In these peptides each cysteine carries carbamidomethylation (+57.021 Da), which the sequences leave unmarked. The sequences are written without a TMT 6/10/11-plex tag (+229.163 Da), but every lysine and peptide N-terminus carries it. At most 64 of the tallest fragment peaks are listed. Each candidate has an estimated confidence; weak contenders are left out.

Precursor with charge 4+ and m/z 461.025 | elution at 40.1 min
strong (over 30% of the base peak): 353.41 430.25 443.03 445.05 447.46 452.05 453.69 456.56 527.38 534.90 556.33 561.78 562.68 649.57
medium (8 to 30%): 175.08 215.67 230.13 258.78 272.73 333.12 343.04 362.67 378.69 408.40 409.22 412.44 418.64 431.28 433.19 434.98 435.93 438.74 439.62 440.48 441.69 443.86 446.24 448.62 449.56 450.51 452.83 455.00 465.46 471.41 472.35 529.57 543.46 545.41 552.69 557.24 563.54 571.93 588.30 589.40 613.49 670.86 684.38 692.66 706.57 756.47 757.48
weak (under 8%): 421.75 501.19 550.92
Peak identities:
175.08: y1 +R
333.12: y3 +AS
430.25: y4 +P
501.19: y5 +A
588.30: y6 +S
756.47: y8 +PA
378.69: y8 2+
649.57: y11 2+ +PSK
272.73: b3 2+ +RAS
543.46: b6 2+ +PSK
670.86: b9 2+ +PAS
706.57: b10 2+ +A
527.38: b12 3+ or b3-NH3
456.56: prec-H2O 4+
431.28: y4 M+1
589.40: y6 M+1
Interpretation: RASPSKPASAPASR
Estimated confidence: 99%
Other contenders: none
Modified residues: only the fixed ones
Calculated monoisotopic mass: 1840.0685 Da
Bond coverage: 7 of 13
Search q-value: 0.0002
Protein match: Microtubule-associated protein 4 (MAP4, P27816)
Residues: 785-798

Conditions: The origin of the sample is Homo sapiens. Protease used: trypsin. Precursors were fragmented using CID; instrument: Orbitrap Fusion. The fragment scans are low resolution (about ±0.5 m/z).